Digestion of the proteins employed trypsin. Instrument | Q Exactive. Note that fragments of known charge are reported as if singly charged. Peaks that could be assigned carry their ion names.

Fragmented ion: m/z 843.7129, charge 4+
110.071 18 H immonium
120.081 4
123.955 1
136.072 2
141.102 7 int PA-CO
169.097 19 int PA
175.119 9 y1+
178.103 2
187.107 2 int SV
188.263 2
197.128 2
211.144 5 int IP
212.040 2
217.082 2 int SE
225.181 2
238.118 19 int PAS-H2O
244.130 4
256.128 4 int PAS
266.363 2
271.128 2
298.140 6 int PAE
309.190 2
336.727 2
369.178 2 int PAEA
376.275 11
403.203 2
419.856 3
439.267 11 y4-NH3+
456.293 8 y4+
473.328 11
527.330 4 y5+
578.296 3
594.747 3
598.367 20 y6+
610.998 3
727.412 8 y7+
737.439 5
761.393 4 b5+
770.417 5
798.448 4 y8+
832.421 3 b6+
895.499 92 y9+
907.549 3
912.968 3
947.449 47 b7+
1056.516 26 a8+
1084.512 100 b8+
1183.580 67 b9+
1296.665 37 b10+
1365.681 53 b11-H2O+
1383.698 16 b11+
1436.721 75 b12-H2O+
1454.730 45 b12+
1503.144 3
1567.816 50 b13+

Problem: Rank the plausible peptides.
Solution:
1. [TMT6plex]-DSSLEADHVISAIPASVLSELLPAEAAPLAR, 99%

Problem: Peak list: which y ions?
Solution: y1, y4, y5, y6, y7, y8 and y9.